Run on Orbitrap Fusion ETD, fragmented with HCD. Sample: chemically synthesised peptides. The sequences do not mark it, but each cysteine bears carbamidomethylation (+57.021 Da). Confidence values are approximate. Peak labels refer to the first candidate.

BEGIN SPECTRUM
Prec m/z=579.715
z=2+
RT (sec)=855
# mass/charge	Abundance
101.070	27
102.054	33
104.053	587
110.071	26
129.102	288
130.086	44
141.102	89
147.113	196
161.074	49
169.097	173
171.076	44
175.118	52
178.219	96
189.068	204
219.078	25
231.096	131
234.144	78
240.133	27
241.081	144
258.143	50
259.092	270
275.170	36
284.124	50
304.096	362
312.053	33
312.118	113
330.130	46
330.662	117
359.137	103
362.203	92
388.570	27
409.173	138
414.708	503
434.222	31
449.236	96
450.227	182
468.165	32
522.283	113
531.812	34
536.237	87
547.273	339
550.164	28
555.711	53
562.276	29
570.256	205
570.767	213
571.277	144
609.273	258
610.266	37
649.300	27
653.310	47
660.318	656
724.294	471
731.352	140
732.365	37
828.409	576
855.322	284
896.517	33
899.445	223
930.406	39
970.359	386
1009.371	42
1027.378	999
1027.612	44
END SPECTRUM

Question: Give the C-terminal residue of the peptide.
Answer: That is lysine (K).

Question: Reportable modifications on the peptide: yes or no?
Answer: Nope.

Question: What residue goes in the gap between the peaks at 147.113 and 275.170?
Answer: They sit 128.057 apart, and that matches glutamine (Q) (residue mass 128.059).

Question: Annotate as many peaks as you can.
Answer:
1027.38	y9
104.05	imm M
724.29	y6
970.36	y8
304.10	b3
129.10	y1-18
855.32	y7
609.27	y5
189.07	b2
147.11	y1
449.24	y4
362.20	y3
258.14	y2-17
161.07	a2
130.09	y1-17
1009.37	y9-18
610.27	y5 13C
275.17	y2
550.16	b5
101.07	imm Q

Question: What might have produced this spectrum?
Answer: MGDMDCSSQK
Reliability: secure, 99%

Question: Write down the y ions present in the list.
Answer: y1, y2, y3, y4, y5, y6, y7, y8 and y9.

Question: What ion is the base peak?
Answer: m/z: 1027.378 | Ion: y9 | Description: the last 9 residues (GDMDCSSQK), charge 1+

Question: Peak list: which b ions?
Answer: b2, b3 and b5.

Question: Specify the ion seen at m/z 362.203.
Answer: You are looking at y3 at m/z 362.203, which corresponds to the last 3 residues (SQK), charge 1+.